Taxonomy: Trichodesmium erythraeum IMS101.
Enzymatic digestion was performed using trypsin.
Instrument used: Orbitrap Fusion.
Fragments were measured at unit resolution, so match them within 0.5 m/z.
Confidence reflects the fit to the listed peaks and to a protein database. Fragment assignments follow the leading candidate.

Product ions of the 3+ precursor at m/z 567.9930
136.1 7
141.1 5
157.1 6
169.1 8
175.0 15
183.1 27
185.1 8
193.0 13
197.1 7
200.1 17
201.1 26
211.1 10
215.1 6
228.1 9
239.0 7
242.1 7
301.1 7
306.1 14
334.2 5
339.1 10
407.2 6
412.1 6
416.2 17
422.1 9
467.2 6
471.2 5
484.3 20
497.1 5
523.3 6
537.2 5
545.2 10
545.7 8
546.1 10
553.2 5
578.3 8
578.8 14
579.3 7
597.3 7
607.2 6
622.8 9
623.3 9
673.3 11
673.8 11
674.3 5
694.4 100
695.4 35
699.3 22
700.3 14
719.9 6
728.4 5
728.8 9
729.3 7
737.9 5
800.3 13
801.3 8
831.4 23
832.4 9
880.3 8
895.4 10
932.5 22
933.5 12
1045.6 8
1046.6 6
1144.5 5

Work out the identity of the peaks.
{"y1-H2O": 157.1, "y1": 175.0, "a2": 201.1, "b2-H2O": 211.1, "b3-H2O": 339.1, "y7^2": 416.2, "y4": 484.3, "y9^2": 523.3, "b10^2": 553.2, "y10-H2O^2": 578.3, "y5": 597.3, "y11^2": 622.8, "y12^2": 673.8, "y6": 694.4, "y6 isotope": 695.4, "b13-NH3^2 or b13-H2O^2": 699.3, "y13-H2O^2": 728.4, "y13^2": 737.9, "y7": 831.4, "y7 isotope": 832.4, "y8": 932.5, "y8 isotope": 933.5, "y9": 1045.6, "y9 isotope": 1046.6}

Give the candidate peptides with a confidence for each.
EVQTAQLTHPLPVLR
Match confidence: 99%

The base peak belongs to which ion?
That peak, m/z 694.4, is y6: the last 6 residues (PLPVLR), charge 1+.

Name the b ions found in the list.
b10.

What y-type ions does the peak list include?
y1, y4, y5, y6, y7, y8, y9, y11, y12 and y13.

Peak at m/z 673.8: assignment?
m/z 673.8 is assigned as y12^2, that is, the last 12 residues (TAQLTHPLPVLR), charge 2+.